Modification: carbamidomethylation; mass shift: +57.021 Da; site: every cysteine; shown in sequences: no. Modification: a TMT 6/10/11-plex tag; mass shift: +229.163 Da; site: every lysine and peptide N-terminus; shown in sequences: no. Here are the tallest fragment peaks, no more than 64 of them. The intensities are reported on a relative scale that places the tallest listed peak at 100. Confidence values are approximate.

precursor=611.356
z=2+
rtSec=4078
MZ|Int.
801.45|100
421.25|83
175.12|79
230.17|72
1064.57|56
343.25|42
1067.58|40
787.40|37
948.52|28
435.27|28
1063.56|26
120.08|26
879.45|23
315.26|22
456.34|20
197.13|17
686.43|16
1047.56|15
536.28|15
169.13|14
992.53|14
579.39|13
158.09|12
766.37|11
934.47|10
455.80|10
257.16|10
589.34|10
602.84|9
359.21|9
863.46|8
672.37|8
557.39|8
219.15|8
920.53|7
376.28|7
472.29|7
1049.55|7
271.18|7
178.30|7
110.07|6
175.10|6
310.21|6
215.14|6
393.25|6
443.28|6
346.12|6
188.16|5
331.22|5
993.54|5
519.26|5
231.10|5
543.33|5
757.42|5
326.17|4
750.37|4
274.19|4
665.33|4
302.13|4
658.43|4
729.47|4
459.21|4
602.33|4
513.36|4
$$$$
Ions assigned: y1 +R at 175.12, y2 +V at 274.19, y3 +F at 421.25, y4 +D at 536.28, y5 +E at 665.33, y6 +T at 766.37, y7 +I at 879.45, b1 +L at 343.25, b2 +I at 456.34, b3 +T at 557.39, b4 +E at 686.43, b5 +D at 801.45, b6 +F at 948.52, y1-NH3 at 158.09, y2-NH3 at 257.16, a1 at 315.26, a4 at 658.43, a6 at 920.53, precursor-NH3++ at 602.84, int. IT-H2O at 197.13, int. IT at 215.14, int. TE at 231.10, int. TED at 346.12, int. ITED at 459.21, Imm-F at 120.08, intact tag at 230.17
Proposed peptide: LITEDFVR
Confidence: 0.99
Modifications: only the fixed ones
Chemical formula: C53[13C]4H93N12[15N]O16
Monoisotopic mass: 1220.6968 Da
Matched intensity: 60%
Bond coverage: 7 of 7
Neutral mass: 1220.697 Da

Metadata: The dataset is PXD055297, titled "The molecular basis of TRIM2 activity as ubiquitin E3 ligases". Organisms in this study: Homo sapiens and Mus musculus. Recorded for this sample: method: TMT isobaric labelling, high pH reversed-phase fractionation, nanoLC-MS/MS DDA; fraction: fraction 11. Enzymatic digestion was performed using trypsin. Dissociation method: HCD.